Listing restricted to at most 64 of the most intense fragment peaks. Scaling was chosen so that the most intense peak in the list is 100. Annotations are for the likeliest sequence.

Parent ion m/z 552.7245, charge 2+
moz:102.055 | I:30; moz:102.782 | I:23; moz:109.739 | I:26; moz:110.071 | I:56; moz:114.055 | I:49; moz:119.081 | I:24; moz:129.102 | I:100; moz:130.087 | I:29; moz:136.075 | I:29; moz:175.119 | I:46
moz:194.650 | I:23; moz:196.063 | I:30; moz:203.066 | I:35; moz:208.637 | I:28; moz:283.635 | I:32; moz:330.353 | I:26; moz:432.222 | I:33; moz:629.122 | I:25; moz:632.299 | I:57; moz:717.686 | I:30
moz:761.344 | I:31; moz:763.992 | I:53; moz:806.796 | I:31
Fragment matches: 175.119 y1 +R, 432.222 y3 +QE, 632.299 y5 +AE, 761.344 y6 +E, 114.055 b1 +[Acetyl]-A, 102.055 Imm-E
Match: [Acetyl]-ADDEAEQER (confidence 0.99)
PTMs: acetylation on the N-terminus
Bonds covered: 5 of 8
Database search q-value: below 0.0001
Source protein: Zinc finger protein 292 (Zfp292, Q9Z2U2)

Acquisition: The sample analysed here came from Mus musculus. For digestion, trypsin was used. Fragmentation: HCD; instrument: Orbitrap Fusion Lumos.